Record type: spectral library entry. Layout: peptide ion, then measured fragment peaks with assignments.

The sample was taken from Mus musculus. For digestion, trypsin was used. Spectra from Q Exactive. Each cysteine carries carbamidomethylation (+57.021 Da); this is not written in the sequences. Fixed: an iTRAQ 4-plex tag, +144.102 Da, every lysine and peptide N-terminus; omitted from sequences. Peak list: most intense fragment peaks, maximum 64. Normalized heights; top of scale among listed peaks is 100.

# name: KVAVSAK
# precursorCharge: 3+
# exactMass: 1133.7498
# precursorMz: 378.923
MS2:
1) 110.072|49
2) 120.081|8
3) 129.102|5
4) 144.106|5
5) 145.108|38 <intact tag>
6) 158.093|11
7) 163.119|12
8) 166.061|5
9) 175.119|37
10) 195.159|59
11) 209.140|5
12) 209.157|47 <b(1)^2>
13) 214.641|14
14) 223.156|9
15) 228.183|15
16) 229.130|5
17) 230.199|4
18) 237.135|14
19) 237.164|12
20) 242.157|9
21) 244.694|34
22) 245.125|4
23) 246.156|6
24) 246.194|7
25) 251.150|13
26) 258.158|4
27) 258.200|23
28) 258.691|24 <b(2)^2>
29) 259.153|7
30) 262.151|7
31) 266.671|10
32) 274.153|6
33) 280.213|27
34) 291.179|4
35) 291.215|100 <y(1)>
36) 293.706|14
37) 294.210|39 <b(3)^2>
38) 301.199|7
39) 329.747|6
40) 333.188|6
41) 350.219|8
42) 360.236|4
43) 362.253|32 <y(2)>
44) 370.234|5
45) 372.237|22
46) 375.236|6
47) 376.244|5
48) 402.247|13
49) 406.221|4
50) 417.306|7 <b(1)>
51) 420.220|17
52) 428.274|5
53) 449.285|50 <y(3)>
54) 483.307|4
55) 498.280|9
56) 512.295|15
57) 515.306|5
58) 516.376|5 <b(2)>
59) 521.265|14
60) 526.312|11
61) 548.354|13 <y(4)>
62) 587.414|6 <b(3)>
63) 611.363|27
64) 619.391|7 <y(5)>
How sure: firm, 99%